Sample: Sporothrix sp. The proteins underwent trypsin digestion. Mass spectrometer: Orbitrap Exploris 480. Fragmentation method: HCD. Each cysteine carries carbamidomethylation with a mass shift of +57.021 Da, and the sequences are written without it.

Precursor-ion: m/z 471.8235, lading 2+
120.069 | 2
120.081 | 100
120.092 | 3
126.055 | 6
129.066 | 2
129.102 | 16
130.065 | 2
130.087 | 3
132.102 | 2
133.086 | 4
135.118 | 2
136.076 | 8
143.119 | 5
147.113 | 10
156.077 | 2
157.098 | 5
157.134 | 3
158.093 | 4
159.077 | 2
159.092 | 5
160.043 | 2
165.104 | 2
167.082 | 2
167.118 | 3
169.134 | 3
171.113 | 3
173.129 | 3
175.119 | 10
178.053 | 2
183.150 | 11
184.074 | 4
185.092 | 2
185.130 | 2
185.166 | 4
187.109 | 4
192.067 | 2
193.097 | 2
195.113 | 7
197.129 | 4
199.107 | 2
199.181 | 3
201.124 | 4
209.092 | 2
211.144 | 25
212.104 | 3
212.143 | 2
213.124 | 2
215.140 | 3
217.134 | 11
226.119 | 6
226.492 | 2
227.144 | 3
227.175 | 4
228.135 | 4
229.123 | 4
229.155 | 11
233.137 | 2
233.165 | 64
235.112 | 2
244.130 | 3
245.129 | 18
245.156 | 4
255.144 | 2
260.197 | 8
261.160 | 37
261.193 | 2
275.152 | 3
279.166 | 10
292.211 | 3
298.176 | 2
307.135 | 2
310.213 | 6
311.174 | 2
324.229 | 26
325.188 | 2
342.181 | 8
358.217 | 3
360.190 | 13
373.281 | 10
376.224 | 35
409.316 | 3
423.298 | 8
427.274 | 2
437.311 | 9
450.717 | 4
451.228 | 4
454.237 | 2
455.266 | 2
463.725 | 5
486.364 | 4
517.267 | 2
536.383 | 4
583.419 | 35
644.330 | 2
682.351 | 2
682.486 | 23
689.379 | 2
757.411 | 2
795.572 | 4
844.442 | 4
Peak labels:
| m/z | ion |
|---|---|
| 147.113 | y1+ +K |
| 260.197 | y2+ +L |
| 373.281 | y3+ +L |
| 486.364 | y4+ +L |
| 583.419 | y5+ +P |
| 292.211 | y5++ |
| 682.486 | y6+ +V |
| 795.572 | y7+ +L |
| 261.160 | b2+ +FL |
| 129.102 | y1-H2O+ |
| 130.087 | y1-NH3+ |
| 233.165 | a2+ |
| 169.134 | internal VP-CO |
| 183.150 | internal PL-CO |
| 197.129 | internal VP |
| 199.181 | internal LL-CO |
| 211.144 | internal PL |
| 227.175 | internal LL |
| 310.213 | internal LVP |
| 324.229 | internal PLL |
| 423.298 | internal LVPL |
| 437.311 | internal PLLL |
| 120.081 | F immonium |
Proposed peptide: FLVPLLLK (0.99)
Molecular formula: C49H83N9O9 | Calculated mass: 941.6314 Da | Precursor mass error: +1.1 ppm | Explained intensity: 56% | Backbone bonds with an ion: 7 of 7 | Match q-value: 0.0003 | Order taken from the database: none